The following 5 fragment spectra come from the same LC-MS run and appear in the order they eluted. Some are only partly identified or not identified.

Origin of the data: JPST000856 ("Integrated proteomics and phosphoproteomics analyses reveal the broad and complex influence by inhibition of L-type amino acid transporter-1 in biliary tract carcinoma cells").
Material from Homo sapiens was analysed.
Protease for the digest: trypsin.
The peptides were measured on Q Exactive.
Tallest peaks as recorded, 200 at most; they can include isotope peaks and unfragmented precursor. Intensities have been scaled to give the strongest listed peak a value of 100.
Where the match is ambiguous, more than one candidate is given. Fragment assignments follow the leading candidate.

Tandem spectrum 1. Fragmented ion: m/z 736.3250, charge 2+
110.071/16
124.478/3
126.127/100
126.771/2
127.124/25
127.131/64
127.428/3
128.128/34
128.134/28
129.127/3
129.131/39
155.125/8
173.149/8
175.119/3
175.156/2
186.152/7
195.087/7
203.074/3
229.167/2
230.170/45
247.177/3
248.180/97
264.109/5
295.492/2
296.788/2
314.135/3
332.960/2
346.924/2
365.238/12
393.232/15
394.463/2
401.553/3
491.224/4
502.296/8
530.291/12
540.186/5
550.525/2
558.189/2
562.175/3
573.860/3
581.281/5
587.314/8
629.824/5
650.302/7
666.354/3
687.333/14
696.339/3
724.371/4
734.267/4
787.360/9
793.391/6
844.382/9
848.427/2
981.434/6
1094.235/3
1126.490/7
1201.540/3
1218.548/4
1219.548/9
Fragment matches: 175.119 = y1 +R, 558.189 = y4 +SDT(ph), 393.232 = b1 +(tmt)-Y, 687.333 = b3 +LT(ph), 540.186 = y4-H2O, 981.434 = y9-H3PO4, 491.224 = y9-H3PO4++, 365.238 = a1, 230.170 = whole tag, 126.127 = reporter, 127.124 = reporter, 127.131 = reporter, 128.128 = reporter, 128.134 = reporter, 129.127 = reporter, 129.131 = reporter
Proposed peptides: {"(tmt)-YLT(ph)GIGSDT(ph)R": "15%", "(tmt)-YLT(ph)GIGS(ph)DTR": "10%"}
Precursor neutral mass: 1470.635 Da

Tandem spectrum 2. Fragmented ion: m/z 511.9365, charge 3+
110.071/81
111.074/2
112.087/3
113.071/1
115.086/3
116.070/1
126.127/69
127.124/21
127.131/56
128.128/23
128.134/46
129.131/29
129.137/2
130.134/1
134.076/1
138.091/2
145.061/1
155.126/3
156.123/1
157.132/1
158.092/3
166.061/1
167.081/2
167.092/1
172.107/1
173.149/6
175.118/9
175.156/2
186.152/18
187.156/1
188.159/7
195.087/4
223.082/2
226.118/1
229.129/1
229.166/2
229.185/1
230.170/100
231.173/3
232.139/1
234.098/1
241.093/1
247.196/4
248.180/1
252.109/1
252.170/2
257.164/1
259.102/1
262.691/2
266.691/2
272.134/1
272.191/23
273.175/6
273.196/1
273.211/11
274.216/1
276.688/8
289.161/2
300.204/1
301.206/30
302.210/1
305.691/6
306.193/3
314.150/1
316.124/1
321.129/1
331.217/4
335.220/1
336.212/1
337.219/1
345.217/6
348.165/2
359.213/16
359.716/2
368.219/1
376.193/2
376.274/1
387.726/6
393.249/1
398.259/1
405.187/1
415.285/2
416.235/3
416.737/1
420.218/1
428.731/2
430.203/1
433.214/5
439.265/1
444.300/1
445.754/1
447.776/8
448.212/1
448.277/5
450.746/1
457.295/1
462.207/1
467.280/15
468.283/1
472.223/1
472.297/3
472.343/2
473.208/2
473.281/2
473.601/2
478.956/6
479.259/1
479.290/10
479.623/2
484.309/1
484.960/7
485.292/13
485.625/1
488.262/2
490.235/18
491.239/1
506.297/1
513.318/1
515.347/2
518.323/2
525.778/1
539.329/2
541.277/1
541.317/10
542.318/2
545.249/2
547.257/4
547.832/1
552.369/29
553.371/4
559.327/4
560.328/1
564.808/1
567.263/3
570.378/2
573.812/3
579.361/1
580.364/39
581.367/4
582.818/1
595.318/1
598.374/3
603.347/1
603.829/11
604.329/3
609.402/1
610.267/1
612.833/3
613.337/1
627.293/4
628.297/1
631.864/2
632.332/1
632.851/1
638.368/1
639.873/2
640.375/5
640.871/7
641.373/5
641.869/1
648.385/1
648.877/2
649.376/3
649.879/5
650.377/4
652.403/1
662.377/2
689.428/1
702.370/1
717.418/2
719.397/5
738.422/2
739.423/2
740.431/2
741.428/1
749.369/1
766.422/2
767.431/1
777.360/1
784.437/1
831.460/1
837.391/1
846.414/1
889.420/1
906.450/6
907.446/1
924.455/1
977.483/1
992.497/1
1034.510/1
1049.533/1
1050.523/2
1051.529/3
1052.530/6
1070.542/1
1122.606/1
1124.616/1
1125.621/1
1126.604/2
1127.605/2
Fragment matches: none
Proposed peptides: unidentified
Precursor neutral mass: 1532.788 Da

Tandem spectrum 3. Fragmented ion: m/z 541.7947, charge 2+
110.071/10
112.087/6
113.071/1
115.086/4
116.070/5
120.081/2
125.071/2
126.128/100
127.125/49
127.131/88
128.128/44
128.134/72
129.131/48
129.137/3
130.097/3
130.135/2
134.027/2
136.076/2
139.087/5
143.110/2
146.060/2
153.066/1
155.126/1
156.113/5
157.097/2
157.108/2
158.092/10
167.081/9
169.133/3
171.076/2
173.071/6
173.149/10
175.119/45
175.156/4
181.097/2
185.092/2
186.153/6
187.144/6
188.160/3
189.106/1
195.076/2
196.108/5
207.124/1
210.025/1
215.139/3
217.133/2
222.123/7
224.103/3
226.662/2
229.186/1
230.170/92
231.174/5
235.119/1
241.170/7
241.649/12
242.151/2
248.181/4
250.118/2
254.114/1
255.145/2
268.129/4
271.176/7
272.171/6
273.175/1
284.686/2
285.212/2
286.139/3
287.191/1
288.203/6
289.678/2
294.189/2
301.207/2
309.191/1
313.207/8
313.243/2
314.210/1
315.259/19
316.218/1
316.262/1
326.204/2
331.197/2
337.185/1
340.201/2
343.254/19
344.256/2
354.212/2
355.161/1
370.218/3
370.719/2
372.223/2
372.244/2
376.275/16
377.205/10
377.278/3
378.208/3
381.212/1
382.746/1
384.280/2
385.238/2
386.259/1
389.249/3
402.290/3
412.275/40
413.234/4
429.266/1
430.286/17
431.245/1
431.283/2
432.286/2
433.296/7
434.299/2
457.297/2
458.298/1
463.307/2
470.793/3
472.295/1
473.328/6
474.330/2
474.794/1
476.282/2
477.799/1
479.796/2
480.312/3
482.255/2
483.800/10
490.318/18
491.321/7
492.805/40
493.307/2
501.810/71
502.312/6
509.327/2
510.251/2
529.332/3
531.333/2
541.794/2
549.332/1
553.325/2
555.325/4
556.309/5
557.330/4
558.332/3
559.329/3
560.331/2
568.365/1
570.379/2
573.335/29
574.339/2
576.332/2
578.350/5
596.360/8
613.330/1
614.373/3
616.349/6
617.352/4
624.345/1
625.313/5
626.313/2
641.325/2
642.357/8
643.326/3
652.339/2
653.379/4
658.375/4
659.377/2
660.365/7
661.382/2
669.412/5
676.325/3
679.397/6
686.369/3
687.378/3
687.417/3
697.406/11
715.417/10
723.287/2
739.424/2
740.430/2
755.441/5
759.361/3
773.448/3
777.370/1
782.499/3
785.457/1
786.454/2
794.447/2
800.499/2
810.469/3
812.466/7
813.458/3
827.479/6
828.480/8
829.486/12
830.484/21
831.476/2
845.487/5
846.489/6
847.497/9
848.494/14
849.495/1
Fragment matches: 175.119 = y1 +R, 288.203 = y2 +I, 472.295 = y4 +SP, 573.335 = y5 +T, 343.254 = b1 +(tmt)-I, 510.251 = b2 +S(ph), 157.108 = y1-H2O, 158.092 = y1-NH3, 271.176 = y2-NH3, 555.325 = y5-H2O, 556.309 = y5-NH3, 642.357 = y6-H3PO4, 412.275 = b2-H3PO4, 697.406 = b5-H3PO4, 777.370 = b5-H2O, 315.259 = a1, 482.255 = a2, 492.805 = parent-H3PO4++, 541.794 = parent++, 268.129 = int. TSP-H2O, 286.139 = int. TSP, 112.087 = imm. R-NH3, 230.170 = whole tag, 126.128 = reporter, 127.125 = reporter, 127.131 = reporter, 128.128 = reporter, 128.134 = reporter, 129.131 = reporter, 129.137 = reporter, 130.135 = reporter, 231.174 = whole tag M+1, 316.262 = a1 M+1, 344.256 = b1 M+1, 493.307 = parent-H3PO4++ M+1, 574.339 = y5 M+1
Proposed peptides: {"(tmt)-IS(ph)TSPIR": "35%", "(tmt)-IS(ph)VGELR": "15%", "(tmt)-ISTS(ph)PIR": "5%"}
Precursor neutral mass: 1081.575 Da

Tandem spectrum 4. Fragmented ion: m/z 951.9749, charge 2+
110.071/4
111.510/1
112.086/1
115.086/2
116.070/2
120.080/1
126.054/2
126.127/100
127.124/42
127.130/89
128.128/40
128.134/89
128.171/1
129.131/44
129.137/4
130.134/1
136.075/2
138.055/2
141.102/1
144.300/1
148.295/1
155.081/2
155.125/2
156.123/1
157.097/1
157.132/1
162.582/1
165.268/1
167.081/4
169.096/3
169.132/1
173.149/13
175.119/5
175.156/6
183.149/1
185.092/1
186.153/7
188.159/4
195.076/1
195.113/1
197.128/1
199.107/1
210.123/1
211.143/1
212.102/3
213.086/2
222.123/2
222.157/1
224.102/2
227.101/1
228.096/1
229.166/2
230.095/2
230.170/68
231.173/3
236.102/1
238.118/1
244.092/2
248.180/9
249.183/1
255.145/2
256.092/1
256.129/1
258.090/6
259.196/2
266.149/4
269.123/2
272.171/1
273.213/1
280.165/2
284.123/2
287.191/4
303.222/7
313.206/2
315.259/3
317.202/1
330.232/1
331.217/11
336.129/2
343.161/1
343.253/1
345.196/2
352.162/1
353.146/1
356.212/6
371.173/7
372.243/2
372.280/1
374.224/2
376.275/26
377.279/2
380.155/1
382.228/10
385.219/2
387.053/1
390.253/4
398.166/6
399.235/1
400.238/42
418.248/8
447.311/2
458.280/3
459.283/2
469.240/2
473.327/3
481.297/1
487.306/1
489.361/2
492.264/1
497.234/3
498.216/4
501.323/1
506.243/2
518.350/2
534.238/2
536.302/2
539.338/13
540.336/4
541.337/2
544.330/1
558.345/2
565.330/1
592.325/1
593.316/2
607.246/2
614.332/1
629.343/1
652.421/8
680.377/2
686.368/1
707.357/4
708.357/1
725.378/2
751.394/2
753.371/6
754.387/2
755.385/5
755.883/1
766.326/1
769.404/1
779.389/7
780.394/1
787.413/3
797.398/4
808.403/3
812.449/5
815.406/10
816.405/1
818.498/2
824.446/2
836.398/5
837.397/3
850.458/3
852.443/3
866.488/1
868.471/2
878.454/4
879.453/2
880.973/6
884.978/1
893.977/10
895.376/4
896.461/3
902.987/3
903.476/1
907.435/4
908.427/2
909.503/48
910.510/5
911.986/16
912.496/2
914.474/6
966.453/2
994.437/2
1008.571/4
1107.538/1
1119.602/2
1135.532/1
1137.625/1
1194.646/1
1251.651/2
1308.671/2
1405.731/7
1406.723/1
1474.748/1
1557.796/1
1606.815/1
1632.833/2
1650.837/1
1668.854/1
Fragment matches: none
Proposed peptides: not identified
Precursor neutral mass: 1901.935 Da

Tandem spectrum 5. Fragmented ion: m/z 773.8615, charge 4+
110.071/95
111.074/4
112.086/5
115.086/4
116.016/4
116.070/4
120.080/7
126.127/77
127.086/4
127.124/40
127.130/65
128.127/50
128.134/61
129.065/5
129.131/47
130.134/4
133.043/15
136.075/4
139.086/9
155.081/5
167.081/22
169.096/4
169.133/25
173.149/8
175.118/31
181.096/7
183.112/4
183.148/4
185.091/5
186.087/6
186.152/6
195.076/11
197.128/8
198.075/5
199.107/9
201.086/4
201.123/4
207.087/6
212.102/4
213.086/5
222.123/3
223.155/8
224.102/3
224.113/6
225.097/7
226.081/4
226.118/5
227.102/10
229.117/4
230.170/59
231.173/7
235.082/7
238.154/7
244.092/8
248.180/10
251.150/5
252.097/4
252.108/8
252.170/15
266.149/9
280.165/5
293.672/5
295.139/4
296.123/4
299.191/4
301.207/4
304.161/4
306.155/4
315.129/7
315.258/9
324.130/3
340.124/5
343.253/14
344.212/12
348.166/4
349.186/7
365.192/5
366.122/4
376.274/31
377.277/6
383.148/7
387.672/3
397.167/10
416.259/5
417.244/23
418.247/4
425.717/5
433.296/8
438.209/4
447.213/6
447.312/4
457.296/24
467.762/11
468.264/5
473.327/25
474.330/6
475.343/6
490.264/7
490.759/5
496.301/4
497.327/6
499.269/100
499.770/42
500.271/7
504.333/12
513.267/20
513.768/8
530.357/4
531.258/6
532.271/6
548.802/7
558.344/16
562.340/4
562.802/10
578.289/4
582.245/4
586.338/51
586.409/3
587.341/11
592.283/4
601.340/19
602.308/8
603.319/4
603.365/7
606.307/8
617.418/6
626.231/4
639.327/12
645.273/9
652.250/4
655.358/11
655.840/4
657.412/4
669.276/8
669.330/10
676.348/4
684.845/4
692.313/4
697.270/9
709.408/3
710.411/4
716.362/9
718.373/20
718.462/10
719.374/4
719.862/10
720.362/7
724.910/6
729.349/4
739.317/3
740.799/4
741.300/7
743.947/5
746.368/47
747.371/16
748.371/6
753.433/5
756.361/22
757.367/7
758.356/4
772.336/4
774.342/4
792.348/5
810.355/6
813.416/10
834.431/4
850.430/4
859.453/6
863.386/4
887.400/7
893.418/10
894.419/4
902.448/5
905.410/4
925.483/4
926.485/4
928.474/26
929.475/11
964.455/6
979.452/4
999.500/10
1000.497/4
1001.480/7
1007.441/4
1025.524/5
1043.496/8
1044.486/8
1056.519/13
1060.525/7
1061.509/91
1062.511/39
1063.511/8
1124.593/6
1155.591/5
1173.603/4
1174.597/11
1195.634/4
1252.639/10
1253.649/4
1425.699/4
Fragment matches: none
Proposed peptides: no peptide assigned
Precursor neutral mass: 3091.417 Da